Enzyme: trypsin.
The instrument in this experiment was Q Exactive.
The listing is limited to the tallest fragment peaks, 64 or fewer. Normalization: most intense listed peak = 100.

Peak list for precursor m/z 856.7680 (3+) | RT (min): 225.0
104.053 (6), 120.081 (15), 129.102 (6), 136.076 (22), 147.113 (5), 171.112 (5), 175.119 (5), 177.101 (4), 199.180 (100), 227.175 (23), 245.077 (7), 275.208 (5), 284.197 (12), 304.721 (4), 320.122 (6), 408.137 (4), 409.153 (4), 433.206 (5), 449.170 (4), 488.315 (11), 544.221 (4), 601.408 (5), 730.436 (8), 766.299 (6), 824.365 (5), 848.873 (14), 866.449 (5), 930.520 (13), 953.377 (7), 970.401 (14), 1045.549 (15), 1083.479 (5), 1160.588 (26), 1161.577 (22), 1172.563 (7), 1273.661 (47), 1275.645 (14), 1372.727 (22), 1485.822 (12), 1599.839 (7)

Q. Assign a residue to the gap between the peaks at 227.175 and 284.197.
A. Peak-to-peak difference 57.022; matches glycine (G), residue mass 57.021.

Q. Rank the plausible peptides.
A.
  IIGFDEYMNLVLDDAEEINVKK: very strong

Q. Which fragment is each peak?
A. 147.113 y(1), 275.208 y(2), 488.315 y(4), 601.408 y(5), 730.436 y(6), 930.520 y(8), 1045.549 y(9), 1160.588 y(10), 1273.661 y(11), 1372.727 y(12), 1485.822 y(13), 1599.839 y(14), 227.175 b(2), 284.197 b(3), 1083.479 b(9), 129.102 y(1)-H2O, 199.180 a(2), 171.112 IG internal, 245.077 DE internal, 320.122 GFD internal, 408.137 DEY internal, 409.153 YMN internal, 433.206 IGFD internal, 104.053 imm. M, 120.081 imm. F, 136.076 imm. Y

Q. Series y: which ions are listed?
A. y1, y2, y4, y5, y6, y8, y9, y10, y11, y12, y13 and y14.